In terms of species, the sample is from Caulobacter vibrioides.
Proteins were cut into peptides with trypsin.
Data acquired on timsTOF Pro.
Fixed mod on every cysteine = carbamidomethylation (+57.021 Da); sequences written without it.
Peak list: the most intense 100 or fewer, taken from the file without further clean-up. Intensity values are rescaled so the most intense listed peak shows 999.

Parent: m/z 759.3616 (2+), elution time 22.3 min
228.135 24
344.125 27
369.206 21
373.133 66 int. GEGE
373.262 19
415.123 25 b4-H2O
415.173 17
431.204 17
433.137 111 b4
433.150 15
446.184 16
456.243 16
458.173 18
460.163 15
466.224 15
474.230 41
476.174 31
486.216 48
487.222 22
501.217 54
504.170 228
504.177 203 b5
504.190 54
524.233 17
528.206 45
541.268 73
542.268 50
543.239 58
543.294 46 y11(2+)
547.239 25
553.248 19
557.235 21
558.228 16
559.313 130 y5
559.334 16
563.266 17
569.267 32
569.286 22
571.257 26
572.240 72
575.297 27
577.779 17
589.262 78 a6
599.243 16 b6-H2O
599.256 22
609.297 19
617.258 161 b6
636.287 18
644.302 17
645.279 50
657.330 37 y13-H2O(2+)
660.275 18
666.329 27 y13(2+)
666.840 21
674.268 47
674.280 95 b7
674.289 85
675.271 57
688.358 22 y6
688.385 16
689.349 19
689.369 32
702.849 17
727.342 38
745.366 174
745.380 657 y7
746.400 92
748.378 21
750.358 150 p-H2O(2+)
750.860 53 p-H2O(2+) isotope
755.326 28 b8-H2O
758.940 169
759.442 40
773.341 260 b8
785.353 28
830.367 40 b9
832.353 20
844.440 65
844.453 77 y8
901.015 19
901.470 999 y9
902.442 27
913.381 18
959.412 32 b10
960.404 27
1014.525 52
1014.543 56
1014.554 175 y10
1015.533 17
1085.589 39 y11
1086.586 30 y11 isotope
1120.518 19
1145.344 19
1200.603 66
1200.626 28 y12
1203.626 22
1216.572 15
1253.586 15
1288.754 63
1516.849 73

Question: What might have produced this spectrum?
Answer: DAMDALGVGEGEVVR 0.99